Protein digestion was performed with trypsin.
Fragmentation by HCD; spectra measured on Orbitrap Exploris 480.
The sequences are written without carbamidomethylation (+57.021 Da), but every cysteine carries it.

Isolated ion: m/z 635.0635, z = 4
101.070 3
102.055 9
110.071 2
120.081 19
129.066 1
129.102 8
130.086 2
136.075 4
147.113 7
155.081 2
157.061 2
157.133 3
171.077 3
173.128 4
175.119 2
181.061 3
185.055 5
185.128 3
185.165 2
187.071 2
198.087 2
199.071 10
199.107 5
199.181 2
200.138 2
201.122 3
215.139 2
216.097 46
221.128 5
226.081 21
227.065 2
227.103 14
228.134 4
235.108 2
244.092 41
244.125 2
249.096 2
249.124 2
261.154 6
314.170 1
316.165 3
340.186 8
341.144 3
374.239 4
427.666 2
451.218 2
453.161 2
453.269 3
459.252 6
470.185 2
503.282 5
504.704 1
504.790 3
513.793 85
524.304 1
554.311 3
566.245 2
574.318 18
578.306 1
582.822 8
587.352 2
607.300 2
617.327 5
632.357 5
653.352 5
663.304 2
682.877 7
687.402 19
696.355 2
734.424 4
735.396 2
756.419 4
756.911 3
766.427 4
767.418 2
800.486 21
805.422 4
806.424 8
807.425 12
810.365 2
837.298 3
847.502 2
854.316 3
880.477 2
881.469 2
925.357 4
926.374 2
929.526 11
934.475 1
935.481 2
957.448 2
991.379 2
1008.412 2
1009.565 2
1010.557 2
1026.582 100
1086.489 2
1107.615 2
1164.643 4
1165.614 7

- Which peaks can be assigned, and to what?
  y1 +K (147.113); y4 +PSQ (459.252); y5 +K (587.352); y6 +F (734.424); y7 +L (847.502); y8 +Y (1010.557); y9 +P (1107.615); y9++ (554.311); y10 +G (1164.643); y10++ (582.822); y11++ +V (632.357); y12++ +T (682.877); y13++ +F (756.419); b3++ +QHE (198.087); b7 (854.316); b7++ (427.666); b8 +A (925.357); y1-H2O (129.102); y1-NH3 (130.086); y4-H2O++ (221.128); y10-NH3++ (574.318); b2-NH3 (249.096); b7-NH3 (837.298); b9-H2O (1008.412); b9-H2O++ (504.704); a1 (101.070); imm(E) (102.055); imm(H) (110.071); imm(F) (120.081); imm(Y) (136.075)

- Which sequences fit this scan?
  QHEQSEDATFTVGPYLFKPSQK
Confidence: almost certain, 99%
Probably co-isolated: NEPELLAEINK (2+), giving b2 (244.092); y2 (261.154); b3 (341.144); y3 (374.239); b4 (470.185); y4 (503.282); y6 (687.402); b6 (696.355); y7 (800.486); y8 (929.526); y9 (1026.582)